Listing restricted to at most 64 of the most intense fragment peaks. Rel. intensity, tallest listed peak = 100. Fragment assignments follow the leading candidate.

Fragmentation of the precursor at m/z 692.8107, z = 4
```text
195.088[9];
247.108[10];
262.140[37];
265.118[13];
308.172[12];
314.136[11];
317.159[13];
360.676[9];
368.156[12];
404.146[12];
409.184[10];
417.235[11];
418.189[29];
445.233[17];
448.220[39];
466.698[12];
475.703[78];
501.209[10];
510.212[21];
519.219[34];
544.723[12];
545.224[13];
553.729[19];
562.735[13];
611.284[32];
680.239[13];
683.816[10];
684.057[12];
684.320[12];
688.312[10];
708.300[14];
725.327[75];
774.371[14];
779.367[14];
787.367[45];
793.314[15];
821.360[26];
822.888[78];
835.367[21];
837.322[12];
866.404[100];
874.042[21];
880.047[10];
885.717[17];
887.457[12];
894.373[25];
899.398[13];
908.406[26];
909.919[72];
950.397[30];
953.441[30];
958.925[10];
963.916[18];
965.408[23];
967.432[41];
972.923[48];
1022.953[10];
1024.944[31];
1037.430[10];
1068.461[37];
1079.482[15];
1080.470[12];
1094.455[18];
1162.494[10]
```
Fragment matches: 262.140 is y2+; 448.220 is y3+; 611.284 is y4+; 725.327 is y5+; 953.441 is y7+; 1068.461 is y8+; 787.367 is y12++; 822.888 is y13++; 866.404 is y14++; 909.919 is y15++; 967.432 is y16++; 1024.944 is y17++; 1162.494 is y20++; 885.717 is y23+++; 308.172 is b3+; 445.233 is b4+; 317.159 is b6++; 360.676 is b7++; 835.367 is b8+; 418.189 is b8++; 950.397 is b9+; 475.703 is b9++; 1037.430 is b10+; 519.219 is b10++; 562.735 is b11++; 908.406 is b17++; 972.923 is b18++; 1079.482 is b20++; 708.300 is y5-NH3+; 958.925 is y16-NH3++; 409.184 is b8-H2O++; 466.698 is b9-H2O++; 510.212 is b10-H2O++; 553.729 is b11-H2O++; 899.398 is b17-H2O++; 963.916 is b18-H2O++; 417.235 is a4+; 688.312 is prec-H2O++++; 195.088 is GH internal
Leading candidate: IGHHSTSDDSSAYRSVDEVNYWDK
Assignment confidence: secure
Lower-ranked matches: none
Elemental formula: C118H170N34O44 | Calculated monoisotopic mass: 2767.2110 Da | Precursor error: +1.0 ppm | Intensity explained: 77% | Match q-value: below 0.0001 | From protein: 2-oxoisovalerate dehydrogenase subunit alpha, mitochondrial (Bckdha, P50136)

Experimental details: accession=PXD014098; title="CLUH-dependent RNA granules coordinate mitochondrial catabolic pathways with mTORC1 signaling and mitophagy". The sample material stems from Mus musculus. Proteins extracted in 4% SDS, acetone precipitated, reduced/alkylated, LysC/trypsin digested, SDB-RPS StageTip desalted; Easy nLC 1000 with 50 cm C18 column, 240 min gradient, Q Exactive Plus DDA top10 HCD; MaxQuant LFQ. Proteolysis was carried out with trypsin. Which fragmentation method? HCD.